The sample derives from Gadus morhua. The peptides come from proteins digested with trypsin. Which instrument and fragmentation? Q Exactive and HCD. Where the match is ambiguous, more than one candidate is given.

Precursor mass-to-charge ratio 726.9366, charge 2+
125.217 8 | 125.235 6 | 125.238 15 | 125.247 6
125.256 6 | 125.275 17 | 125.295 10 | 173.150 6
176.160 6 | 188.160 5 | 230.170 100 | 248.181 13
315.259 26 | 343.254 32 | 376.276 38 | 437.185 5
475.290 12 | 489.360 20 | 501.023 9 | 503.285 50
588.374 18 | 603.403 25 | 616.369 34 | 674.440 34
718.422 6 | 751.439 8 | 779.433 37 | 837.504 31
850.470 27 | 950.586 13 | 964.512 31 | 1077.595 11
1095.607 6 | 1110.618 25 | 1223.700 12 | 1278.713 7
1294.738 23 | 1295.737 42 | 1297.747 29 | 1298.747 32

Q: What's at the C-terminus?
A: K (lysine).

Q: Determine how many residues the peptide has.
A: Residue count: 8.

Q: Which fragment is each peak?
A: y1 = 376.28; y2 = 489.36; y3 = 603.40; y4 = 674.44; y5 = 837.50; y6 = 950.59; y7 = 1110.62; b1 = 343.25; b2 = 503.29; b3 = 616.37; b4 = 779.43; b5 = 850.47; b6 = 964.51; b7 = 1077.60; a1 = 315.26; a2 = 475.29; a3 = 588.37; a4 = 751.44; precursor-NH3(2+) = 718.42; internal-C(cam)LY = 437.19; whole tag = 230.17

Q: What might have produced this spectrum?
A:
- (tmt)-LC(cam)LYANLK(tmt): very strong, 99%

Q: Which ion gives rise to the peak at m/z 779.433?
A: The annotation at m/z 779.433 is b4, which stands for the first 4 residues (LCLY), charge 1+.